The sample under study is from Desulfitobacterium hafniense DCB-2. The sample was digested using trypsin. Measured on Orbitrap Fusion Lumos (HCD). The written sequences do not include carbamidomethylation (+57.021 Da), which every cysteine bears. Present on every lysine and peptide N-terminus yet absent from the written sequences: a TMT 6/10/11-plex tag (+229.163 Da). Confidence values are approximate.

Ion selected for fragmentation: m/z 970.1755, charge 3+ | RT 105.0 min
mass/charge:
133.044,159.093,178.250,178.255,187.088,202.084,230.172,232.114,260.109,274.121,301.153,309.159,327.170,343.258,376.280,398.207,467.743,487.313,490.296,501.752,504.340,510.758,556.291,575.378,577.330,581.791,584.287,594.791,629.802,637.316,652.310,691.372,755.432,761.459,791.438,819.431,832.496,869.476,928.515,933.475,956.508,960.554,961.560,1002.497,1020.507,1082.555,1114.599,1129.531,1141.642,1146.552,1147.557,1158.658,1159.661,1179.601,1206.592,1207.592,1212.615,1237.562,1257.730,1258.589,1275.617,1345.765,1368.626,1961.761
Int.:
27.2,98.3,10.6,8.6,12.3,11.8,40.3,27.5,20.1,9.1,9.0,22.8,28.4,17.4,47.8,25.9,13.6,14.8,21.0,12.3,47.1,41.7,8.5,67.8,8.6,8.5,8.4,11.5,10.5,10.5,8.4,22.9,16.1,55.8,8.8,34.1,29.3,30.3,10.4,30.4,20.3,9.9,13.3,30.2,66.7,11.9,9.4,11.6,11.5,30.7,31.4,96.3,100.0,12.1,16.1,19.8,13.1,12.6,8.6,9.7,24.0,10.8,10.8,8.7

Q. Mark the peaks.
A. 133.044 (imm. C(cam)), 159.093 (imm. W), 202.084 (internal-SN), 230.172 (tag ion), 232.114 (internal-CV-CO), 260.109 (internal-CV), 274.121 (internal-SW), 301.153 (internal-TQA), 309.159 (internal-PTQ-H2O), 327.170 (internal-PTQ), 343.258 (b1), 376.280 (y1), 398.207 (internal-PTQA), 487.313 (y2-NH3), 490.296 (b2), 504.340 (y2), 575.378 (y3), 577.330 (b3), 584.287 (internal-PTQAW), 691.372 (b4), 755.432 (b5-CH4SO), 761.459 (y4), 791.438 (a5), 819.431 (b5), 832.496 (y5), 869.476 (b6-CH4SO), 933.475 (b6), 956.508 (b7-CH4SO), 960.554 (y6), 1002.497 (b7-H2O), 1020.507 (b7), 1141.642 (y8-NH3), 1158.658 (y8), 1159.661 (y8 13C), 1206.592 (b8), 1207.592 (b8 13C), 1257.730 (y9)

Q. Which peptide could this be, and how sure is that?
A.
1. LM(ox)SNQNSWCVVSVPTQAWAQK	high, 99%

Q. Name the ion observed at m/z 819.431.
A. Peak m/z 819.431 -> b5: the first 5 residues (LMSNQ), charge 1+.